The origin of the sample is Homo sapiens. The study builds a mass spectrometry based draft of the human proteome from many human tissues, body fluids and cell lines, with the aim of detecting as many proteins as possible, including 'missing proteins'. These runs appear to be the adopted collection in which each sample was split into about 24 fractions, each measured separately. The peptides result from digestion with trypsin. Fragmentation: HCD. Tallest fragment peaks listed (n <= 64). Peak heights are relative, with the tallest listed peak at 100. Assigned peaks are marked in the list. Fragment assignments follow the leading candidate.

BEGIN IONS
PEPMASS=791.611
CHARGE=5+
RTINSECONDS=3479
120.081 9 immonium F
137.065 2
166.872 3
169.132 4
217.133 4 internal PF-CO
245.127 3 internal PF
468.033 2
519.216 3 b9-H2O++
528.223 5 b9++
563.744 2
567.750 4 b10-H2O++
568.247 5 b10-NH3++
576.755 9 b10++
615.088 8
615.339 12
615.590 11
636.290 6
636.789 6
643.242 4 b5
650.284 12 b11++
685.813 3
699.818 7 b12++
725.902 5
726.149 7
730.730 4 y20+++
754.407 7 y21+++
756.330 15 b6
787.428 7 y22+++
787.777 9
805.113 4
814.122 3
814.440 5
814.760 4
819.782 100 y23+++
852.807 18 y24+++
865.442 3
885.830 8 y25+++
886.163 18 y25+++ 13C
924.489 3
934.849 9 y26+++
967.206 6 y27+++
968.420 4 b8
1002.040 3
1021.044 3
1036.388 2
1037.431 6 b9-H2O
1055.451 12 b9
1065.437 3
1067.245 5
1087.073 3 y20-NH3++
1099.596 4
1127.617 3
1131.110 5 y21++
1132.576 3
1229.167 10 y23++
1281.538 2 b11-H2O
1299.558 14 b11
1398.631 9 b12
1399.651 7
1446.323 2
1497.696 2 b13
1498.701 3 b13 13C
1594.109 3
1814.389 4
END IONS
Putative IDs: {"FNDEHIPDSPFVVPVASLSDDARRLTVTSLQETGLK": 0.90}
Bond coverage: 11 of 35; Protein's organism: Homo sapiens; Observed mass: 3953.019 Da